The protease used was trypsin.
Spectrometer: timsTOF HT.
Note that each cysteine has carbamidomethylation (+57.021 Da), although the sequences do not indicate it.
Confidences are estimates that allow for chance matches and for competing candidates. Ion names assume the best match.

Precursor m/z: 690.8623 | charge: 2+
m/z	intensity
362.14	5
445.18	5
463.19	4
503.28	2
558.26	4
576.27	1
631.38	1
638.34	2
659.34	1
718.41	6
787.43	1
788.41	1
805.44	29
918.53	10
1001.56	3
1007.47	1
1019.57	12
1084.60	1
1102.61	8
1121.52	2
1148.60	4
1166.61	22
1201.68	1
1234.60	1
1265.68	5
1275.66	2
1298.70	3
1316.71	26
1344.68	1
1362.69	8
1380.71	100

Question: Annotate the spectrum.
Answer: 503.28 = y4 | 631.38 = y5 | 718.41 = y6 | 805.44 = y7 | 918.53 = y8 | 1019.57 = y9 | 1166.61 = y10 | 1265.68 = y11 | 362.14 = b3 | 463.19 = b4 | 576.27 = b5 | 1007.47 = b9 | 1121.52 = b10 | 1234.60 = b11 | 787.43 = y7-H2O | 788.41 = y7-NH3 | 1001.56 = y9-H2O | 1102.61 = y10-CH4SO | 1148.60 = y10-H2O | 1201.68 = y11-CH4SO | 445.18 = b4-H2O | 558.26 = b5-H2O | 1380.71 = precursor

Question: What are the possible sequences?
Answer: DVM(ox)TISSKENLK (0.99)